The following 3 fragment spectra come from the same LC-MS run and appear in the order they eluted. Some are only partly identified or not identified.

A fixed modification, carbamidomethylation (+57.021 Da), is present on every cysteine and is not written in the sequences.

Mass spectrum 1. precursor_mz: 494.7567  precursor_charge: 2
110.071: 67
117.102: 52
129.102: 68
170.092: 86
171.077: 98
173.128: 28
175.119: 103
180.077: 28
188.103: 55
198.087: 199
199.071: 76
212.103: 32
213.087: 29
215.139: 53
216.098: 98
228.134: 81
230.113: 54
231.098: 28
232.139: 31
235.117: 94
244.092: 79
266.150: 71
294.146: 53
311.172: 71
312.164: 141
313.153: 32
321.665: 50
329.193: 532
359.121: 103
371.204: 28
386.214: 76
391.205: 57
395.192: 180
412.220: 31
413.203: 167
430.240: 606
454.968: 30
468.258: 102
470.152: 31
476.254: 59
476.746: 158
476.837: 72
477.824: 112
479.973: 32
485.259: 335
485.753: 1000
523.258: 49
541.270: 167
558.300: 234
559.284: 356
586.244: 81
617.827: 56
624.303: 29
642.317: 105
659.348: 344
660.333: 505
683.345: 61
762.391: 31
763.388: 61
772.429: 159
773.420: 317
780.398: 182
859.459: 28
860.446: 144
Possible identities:
1. QSLTQ[Deamidated]TPGR [high]
Bonds covered: 8 of 8
Organism: Homo sapiens
Assignments: 485.753 = p-H2O++ | 430.240 = y(4) | 329.193 = y(3) | 660.333 = y(6) | 559.284 = y(5) | 773.420 = y(7) | 198.087 = b(2)-H2O | 413.203 = b(4)-NH3 | 860.446 = y(8) | 312.164 = y(3)-NH3 | 175.119 = y(1) | 216.098 = b(2) | 199.071 = b(2)-NH3 | 311.172 = b(3)-H2O | 188.103 = a(2) | 215.139 = int. LT | 321.665 = y(6)-H2O++ | 412.220 = b(4)-H2O | 232.139 = y(2) | 213.087 = int. TQ[Deamidated]-H2O | 231.098 = int. TQ[Deamidated]

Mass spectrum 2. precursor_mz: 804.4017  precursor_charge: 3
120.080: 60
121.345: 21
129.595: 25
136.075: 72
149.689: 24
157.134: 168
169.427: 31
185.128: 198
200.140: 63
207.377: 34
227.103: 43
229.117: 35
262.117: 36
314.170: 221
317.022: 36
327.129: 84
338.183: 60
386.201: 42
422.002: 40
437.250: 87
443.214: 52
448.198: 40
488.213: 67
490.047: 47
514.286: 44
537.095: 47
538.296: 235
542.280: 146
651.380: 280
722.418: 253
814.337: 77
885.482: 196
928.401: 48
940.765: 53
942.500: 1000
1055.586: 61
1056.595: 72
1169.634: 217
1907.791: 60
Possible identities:
1. ALEVEPDNPEFNIGYAITVYR as its M+1 isotope [medium]
2. ALEVEPDN[Deamidated]PEFNIGYAITVYR [very low]
Organism: Homo sapiens
Assignments (top candidate): 942.500 = y(8) | 651.380 = y(5) | 722.418 = y(6) | 538.296 = y(4) | 314.170 = b(3) | 1169.634 = y(10) | 185.128 = b(2) | 885.482 = y(7) | 157.134 = a(2) | 542.280 = b(5) | 437.250 = y(3) | 327.129 = int. PDN | 136.075 = immonium Y | 1056.595 = y(9) isotope | 488.213 = int. NPEF | 1055.586 = y(9) | 338.183 = y(2) | 120.080 = immonium F | 514.286 = a(5) | 227.103 = int. EP | 262.117 = int. FN | 229.117 = int. EV

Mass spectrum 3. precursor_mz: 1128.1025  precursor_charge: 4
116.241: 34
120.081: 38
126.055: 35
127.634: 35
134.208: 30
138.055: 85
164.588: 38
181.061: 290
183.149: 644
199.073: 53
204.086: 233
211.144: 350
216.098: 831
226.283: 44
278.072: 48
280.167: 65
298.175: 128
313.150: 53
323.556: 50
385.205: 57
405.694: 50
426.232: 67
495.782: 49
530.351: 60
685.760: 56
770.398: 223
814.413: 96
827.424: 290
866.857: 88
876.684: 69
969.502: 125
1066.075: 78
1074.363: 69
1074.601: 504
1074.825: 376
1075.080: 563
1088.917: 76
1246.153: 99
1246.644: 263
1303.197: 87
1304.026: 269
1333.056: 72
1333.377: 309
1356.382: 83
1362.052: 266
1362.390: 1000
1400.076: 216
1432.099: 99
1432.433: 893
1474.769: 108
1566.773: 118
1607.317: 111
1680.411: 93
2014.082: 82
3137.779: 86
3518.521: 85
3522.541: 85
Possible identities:
1. SQPISSPVILQFGHAETLLPLLSLMGYFKDKEPLTAYNYK [low]
Assignments: 1362.390 = y(36)+++ isotope | 216.098 = b(2) | 1304.026 = y(34)+++ | 1362.052 = y(36)+++ | 1246.644 = y(21)++ isotope | 969.502 = y(8) | 1474.769 = y(39)+++ | 1432.099 = y(38)+++ | 1246.153 = y(21)++ | 1333.056 = y(35)+++ | 426.232 = b(4) | 313.150 = b(3) | 199.073 = b(2)-NH3 | 120.081 = immonium F

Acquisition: Source organism: Homo sapiens. The peptides result from digestion with trypsin. Precursor fragmentation: HCD.